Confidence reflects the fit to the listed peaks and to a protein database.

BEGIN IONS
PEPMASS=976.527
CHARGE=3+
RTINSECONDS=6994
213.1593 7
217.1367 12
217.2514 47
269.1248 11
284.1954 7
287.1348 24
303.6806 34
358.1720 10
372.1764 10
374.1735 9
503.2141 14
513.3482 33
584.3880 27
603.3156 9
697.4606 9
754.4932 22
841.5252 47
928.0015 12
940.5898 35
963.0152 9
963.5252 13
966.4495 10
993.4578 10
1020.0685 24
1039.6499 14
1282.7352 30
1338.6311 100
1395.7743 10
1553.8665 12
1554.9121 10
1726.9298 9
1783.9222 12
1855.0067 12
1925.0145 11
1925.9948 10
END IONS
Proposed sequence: ASQAGFDLVIAAGGDGTIN(deam)EVVSGIAPLKR (0.30); else ASQAGFDLVIAAGGDGTINEVVSGIAPLKR via the M+1 peak (0.10)
Observed mass: 2926.559 Da
Annotation under the best match: 841.5252 y8 | 940.5898 y9 | 513.3482 y4 | 584.3880 y5 | 287.1348 b3 | 1020.0685 y21++ | 754.4932 y7 | 1039.6499 y10 | 963.5252 y20++ | 1855.0067 y19 | 1783.9222 y18 | 928.0015 y19++ | 269.1248 b3-H2O | 1554.9121 y15 | 358.1720 b4 | 1925.9948 y20 | 697.4606 y6 | 1726.9298 y17 | 284.1954 VIA internal | 213.1593 LV internal

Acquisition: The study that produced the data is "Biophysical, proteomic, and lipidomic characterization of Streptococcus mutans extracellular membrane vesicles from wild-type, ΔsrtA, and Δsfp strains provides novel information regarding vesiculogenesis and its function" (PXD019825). The sample originates from Streptococcus mutans serotype C. The proteins underwent trypsin digestion. The spectra were recorded on Q Exactive HF.